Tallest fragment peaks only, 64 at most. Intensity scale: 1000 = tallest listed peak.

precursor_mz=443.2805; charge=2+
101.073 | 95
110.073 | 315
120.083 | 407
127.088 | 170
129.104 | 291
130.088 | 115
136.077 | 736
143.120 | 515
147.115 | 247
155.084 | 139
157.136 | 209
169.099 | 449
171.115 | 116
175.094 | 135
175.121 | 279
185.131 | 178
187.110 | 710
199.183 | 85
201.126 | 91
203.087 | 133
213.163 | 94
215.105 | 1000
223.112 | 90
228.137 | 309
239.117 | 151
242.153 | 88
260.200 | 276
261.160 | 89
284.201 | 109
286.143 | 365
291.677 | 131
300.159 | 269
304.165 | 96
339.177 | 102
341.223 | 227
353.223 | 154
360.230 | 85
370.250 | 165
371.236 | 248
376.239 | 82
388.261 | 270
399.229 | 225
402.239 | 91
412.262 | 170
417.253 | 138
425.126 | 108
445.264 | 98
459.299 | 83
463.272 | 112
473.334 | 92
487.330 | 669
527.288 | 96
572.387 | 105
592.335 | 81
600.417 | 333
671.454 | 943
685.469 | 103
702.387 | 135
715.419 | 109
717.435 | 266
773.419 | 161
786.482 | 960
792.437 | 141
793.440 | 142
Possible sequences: {"VDALVQIK": "99%"}
Mods: none; Elemental formula: C40H72N10O12; Calculated mass: 884.5331 Da; Precursor mass error: +15.0 ppm; Matched intensity: 56%; Cleavages seen: 7 of 7; Source protein: Adaptor protein MecA (C122C_2005, A0A9Q3XSN9); Position in protein: 223-230; Residues the ladder does not order: none
Labelled peaks:
101.07 → imm(Q)
129.10 → y1-H2O
130.09 → y1-NH3
147.12 → y1
157.14 → int(AL-CO)
185.13 → int(AL)
187.11 → a2
213.16 → int(LV)
215.11 → b2
228.14 → int(VQ)
242.15 → int(QI)
260.20 → y2
284.20 → int(ALV)
286.14 → b3
300.16 → int(DAL)
341.22 → int(LVQ)
370.25 → y3-H2O
371.24 → y3-NH3
388.26 → y3
399.23 → b4
412.26 → int(ALVQ)
487.33 → y4
600.42 → y5
671.45 → y6
786.48 → y7

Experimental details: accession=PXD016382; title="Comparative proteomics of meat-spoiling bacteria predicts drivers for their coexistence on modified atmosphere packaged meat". Experimental condition: material: bacterial cells; medium: meat simulation medium; time: exponential growth phase. The proteins underwent trypsin digestion. Acquisition details: instrument Q Exactive HF-X, fragmentation HCD.